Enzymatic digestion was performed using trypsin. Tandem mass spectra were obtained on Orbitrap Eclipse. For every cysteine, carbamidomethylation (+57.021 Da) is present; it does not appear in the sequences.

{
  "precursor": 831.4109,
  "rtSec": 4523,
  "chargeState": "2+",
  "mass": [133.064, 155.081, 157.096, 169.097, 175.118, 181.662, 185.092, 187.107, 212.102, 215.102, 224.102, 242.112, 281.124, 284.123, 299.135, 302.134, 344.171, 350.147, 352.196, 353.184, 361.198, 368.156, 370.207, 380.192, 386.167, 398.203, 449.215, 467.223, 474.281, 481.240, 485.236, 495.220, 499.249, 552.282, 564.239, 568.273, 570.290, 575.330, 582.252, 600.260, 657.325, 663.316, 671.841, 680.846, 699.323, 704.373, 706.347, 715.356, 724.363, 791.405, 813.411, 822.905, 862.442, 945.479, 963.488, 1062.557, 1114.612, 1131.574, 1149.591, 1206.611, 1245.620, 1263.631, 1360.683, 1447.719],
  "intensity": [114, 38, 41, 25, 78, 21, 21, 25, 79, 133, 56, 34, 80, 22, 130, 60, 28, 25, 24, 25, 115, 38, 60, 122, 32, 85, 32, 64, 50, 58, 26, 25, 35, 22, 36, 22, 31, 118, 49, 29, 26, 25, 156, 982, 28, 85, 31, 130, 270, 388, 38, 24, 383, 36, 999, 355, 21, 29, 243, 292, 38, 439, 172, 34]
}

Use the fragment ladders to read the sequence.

At charge 2+, a precursor m/z of 831.4109 gives a neutral mass of 1660.807 Da.

y ions read from the C-terminal end; the starting point is water plus a proton (19.018):
y1 175.118: +156.100 = R
y2 361.198: +186.080 = W
y3 474.281: +113.083 = L/I
y4 575.330: +101.049 = T
y5 704.373: +129.043 = E
y6 791.405: +87.032 = S
y7 862.442: +71.037 = A
y8 963.488: +101.046 = T
y9 1062.557: +99.069 = V
y10 1149.591: +87.034 = S
y11 1206.611: +57.020 = G
y12 1263.631: +57.020 = G
y13 1360.683: +97.052 = P
y14 1447.719: +87.036 = S
What is left from the last y ion to MH+: 214.10 = a gap (could be D + V, in either order)

b series, read from the N-terminus, beginning at a proton (1.007):
b2 215.102: +214.095 = a gap (could be D + V, in either order)
b3 302.134: +87.032 = S
b ion 600.260: +298.126 = an unread stretch
b ion 699.323: +99.063 = V

These steps get as far as (214.095 Da)SPGGSVTASETLWR, leaving the gaps open. Any L could be I.

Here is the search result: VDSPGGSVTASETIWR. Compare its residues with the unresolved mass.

214.095 = VD (calculated 214.095)
Peptide mass: 1660.806 Da (calculated).

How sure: very high
Ion assignments: 155.081 internal PG, 157.096 internal SP-CO, 175.118 y1, 185.092 internal SP, 187.107 a2, 212.102 internal PGG, 215.102 b2, 224.102 internal SPG-H2O, 242.112 internal SPG, 284.123 b3-H2O, 299.135 internal SPGG, 302.134 b3, 344.171 y2-NH3, 361.198 y2, 398.203 internal PGGSV, 474.281 y3, 495.220 b6-H2O, 499.249 internal PGGSVT, 575.330 y4, 582.252 b7-H2O, 600.260 b7, 671.841 y13-H2O^2+, 680.846 y13^2+, 699.323 b8, 704.373 y5, 715.356 y14-H2O^2+, 724.363 y14^2+, 791.405 y6, 862.442 y7, 945.479 y8-H2O, 963.488 y8, 1062.557 y9, 1131.574 y10-H2O, 1149.591 y10, 1206.611 y11, 1245.620 y12-H2O, 1263.631 y12, 1360.683 y13, 1447.719 y14